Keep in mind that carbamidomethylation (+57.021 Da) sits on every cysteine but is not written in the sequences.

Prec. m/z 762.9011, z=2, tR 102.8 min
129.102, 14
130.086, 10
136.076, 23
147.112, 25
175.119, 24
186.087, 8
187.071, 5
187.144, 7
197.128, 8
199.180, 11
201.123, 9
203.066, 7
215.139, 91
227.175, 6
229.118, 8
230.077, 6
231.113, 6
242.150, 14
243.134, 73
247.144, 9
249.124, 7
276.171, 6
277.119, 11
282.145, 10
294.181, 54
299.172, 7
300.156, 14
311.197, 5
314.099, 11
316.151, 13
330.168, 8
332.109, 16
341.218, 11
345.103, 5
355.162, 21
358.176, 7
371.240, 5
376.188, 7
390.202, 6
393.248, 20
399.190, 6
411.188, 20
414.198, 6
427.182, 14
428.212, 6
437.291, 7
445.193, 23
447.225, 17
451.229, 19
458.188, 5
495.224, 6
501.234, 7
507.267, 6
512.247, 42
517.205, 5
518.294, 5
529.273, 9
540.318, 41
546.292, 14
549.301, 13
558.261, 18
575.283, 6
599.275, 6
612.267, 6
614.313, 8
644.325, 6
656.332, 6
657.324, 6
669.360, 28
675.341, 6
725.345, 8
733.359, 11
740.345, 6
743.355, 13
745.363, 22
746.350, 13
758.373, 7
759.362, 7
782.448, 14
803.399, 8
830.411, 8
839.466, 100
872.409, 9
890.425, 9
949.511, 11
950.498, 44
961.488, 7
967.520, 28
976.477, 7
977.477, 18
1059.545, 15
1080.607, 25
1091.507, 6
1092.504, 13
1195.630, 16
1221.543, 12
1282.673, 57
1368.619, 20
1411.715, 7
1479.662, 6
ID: LESDLQGLEFVFK
Posterior probability: 0.99
Calculated monoisotopic mass: 1523.7872 Da | Error: +0.3 ppm | Explained intensity: 61% | Cleavages seen: 12 of 12 | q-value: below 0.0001 | Neutral mass: 1523.788 Da | Order not shown by the fragments: none
Annotation: 129.102 -> y1-H2O, 130.086 -> y1-NH3, 147.112 -> y1, 186.087 -> int(QG), 201.123 -> int(DL-CO), 203.066 -> int(SD), 215.139 -> a2, 229.118 -> int(DL), 242.150 -> int(LQ), 243.134 -> b2, 247.144 -> int(FV), 249.124 -> int(EF-CO), 276.171 -> y2-H2O, 277.119 -> int(EF), 282.145 -> int(GLE-H2O), 294.181 -> y2, 299.172 -> int(LQG), 300.156 -> int(GLE), 314.099 -> int(ESD-H2O), 316.151 -> int(SDL), 330.168 -> b3, 332.109 -> int(ESD), 358.176 -> int(EFV-H2O), 376.188 -> int(EFV), 390.202 -> int(LEF), 393.248 -> y3, 414.198 -> int(DLQG), 427.182 -> b4-H2O, 428.212 -> int(QGLE), 445.193 -> b4, 447.225 -> int(GLEF), 540.318 -> y4, 669.360 -> y5, 725.345 -> b7-H2O, 743.355 -> b7, 782.448 -> y6, 839.466 -> y7, 949.511 -> y8-H2O, 950.498 -> y8-NH3, 967.520 -> y8, 1080.607 -> y9, 1195.630 -> y10, 1282.673 -> y11, 1411.715 -> y12
Likely co-fragmented peptide: YGQNVLIQFEDFANHNAFR/3 at m/z 761.70, with 175.119 -> y1, 507.267 -> y4, 644.325 -> y5, 675.341 -> b6, 758.373 -> y6, 976.477 -> y8, 1091.507 -> y9

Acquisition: The sample: organism: Cuerna striata; material: spermatostyles (pooled from several males); extract: SDS-PAGE gel slice, in-gel tryptic digest; fraction: gel slice 2. Digestion: trypsin. Data were collected on Orbitrap Fusion Lumos.